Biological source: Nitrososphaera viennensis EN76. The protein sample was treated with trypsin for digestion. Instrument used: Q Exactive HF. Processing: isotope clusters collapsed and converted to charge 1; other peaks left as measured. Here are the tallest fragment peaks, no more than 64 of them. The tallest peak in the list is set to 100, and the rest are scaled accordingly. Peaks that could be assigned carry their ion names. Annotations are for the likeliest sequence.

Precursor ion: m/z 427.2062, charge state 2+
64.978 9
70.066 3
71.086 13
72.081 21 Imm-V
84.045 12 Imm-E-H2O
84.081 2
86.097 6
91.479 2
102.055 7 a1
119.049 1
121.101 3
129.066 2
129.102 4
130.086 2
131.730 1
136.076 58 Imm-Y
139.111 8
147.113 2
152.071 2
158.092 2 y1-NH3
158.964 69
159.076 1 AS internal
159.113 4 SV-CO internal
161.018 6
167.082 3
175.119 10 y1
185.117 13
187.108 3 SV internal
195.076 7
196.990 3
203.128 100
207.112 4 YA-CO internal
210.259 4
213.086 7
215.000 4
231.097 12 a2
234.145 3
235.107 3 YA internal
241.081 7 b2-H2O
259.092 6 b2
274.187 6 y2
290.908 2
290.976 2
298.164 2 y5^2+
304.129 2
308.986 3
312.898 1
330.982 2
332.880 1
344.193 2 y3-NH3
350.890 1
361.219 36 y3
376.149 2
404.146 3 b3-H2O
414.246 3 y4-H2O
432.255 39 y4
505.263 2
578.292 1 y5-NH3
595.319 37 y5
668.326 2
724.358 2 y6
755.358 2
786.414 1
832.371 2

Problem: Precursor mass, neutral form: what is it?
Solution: 852.398 Da = 2 × (m/z − 1.00728).

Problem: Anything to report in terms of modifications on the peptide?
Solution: None to report.

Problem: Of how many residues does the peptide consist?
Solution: Residue count: 7.

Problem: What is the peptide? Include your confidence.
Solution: EEYASVR
Chance of being right: 99%
Close rivals: none

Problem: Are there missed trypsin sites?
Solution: None present.

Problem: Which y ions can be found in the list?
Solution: y1, y2, y3, y4, y5 and y6.

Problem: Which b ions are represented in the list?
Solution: b2.